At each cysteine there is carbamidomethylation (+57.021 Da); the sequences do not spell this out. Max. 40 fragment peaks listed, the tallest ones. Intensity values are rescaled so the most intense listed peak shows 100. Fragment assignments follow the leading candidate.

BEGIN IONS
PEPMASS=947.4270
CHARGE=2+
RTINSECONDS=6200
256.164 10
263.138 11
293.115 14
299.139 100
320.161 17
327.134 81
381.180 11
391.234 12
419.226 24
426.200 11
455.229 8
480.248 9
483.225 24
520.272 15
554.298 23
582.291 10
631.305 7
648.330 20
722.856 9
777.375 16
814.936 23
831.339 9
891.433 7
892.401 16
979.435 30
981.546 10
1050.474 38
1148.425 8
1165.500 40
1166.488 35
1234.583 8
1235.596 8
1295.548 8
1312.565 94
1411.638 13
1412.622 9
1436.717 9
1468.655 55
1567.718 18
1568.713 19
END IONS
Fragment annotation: 419.226: y4, 520.272: y5 +T, 648.330: y7 +GA, 777.375: y8 +E, 892.401: y9 +D, 979.435: y10 +S, 1050.474: y11 +A, 1165.500: y12 +D, 1312.565: y13 +F, 1411.638: y14 +V, 1468.655: y15 +G, 1567.718: y16 +V, 327.134: b2 +YY, 426.200: b3 +V, 483.225: b4 +G, 582.291: b5 +V, 631.305: y7-NH3, 1295.548: y13-NH3, 299.139: a2, 455.229: a4, 554.298: a5, 256.164: internal VGV, 263.138: internal YV, 320.161: internal YVG, 1568.713: y16 M+1
Putative IDs: {"YYVGVFDASDEGATSNAK": "99%"}
PTMs: none | Elemental formula: C83H120N20O31 | Calculated monoisotopic mass: 1892.8428 Da | Mass error: -1.8 ppm | Explained intensity: 80% | Backbone bonds with an ion: 12 of 17 | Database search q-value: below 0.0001 | Organism: Aquifex aeolicus | Neutral mass: 1892.839 Da | Residues whose order the peaks leave open: G12-A13, S15-K18

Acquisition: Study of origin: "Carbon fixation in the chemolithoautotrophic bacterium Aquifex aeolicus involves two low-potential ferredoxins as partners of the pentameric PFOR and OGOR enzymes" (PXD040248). The sample was taken from Aquifex aeolicus. Experimental condition: strain: VF5; material: cells; medium: SME mineral medium with thiosulfate under H2/CO2; time: late exponential phase; extract: total protein extract (5% SDS), S-Trap digestion. Digestion was done with trypsin. Spectra were acquired by HCD fragmentation; the instrument was Q Exactive.